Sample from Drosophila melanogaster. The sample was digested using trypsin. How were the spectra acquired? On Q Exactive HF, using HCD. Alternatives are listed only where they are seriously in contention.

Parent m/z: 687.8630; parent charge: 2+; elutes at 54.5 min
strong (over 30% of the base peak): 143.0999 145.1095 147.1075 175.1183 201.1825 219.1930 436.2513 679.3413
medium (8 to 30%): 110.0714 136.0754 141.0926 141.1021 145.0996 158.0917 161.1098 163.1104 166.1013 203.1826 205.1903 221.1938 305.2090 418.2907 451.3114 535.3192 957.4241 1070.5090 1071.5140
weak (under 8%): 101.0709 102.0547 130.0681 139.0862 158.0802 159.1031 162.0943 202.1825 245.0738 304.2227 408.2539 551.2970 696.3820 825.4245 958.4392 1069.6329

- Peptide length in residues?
  Peptide length = 8 residues.

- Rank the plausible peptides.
  (itraq8)-IYDEFVER
Certainty: probable
Also possible: none

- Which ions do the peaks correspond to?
  y1 175.1183, y5 679.3413, b1 418.2907, cleaved tag 305.2090, immonium Y 136.0754, y1-NH3 158.0917, y7 957.4241, b3 696.3820, b4 825.4245, immonium E 102.0547

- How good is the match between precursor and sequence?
  The theoretical m/z is 687.8640, which gives an error of -1.4 ppm.

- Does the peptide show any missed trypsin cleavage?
  No, none.